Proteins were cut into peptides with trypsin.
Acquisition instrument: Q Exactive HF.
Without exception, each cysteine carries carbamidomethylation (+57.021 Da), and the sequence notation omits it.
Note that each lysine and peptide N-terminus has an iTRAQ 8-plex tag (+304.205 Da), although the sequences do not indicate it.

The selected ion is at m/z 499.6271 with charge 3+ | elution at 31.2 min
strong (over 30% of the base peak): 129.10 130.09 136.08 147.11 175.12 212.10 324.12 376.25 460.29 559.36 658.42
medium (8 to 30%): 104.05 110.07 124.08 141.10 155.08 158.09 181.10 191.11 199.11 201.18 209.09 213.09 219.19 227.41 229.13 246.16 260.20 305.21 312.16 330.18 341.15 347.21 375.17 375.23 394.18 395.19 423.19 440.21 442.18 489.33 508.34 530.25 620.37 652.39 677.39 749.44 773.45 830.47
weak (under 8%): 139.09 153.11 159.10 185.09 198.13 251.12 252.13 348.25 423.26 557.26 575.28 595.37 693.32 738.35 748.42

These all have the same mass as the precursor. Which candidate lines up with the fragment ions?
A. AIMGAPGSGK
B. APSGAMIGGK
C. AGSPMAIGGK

AIMGAPGSGK, option A. Matching the b and y ions to the spectrum gives 10 for A, 2 for B and 2 for C.

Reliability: near certain
Interpreted peaks: Imm-M at 104.05 | y2-NH3²⁺ at 246.16 | cleaved tag at 305.21 | a1 at 348.25 | y5²⁺ at 375.23 | b1 at 376.25 | b2 at 489.33 | y2 at 508.34 | y3 at 595.37 | b3 at 620.37 | y4 at 652.39 | b4 at 677.39 | b5 at 748.42 | y5 at 749.44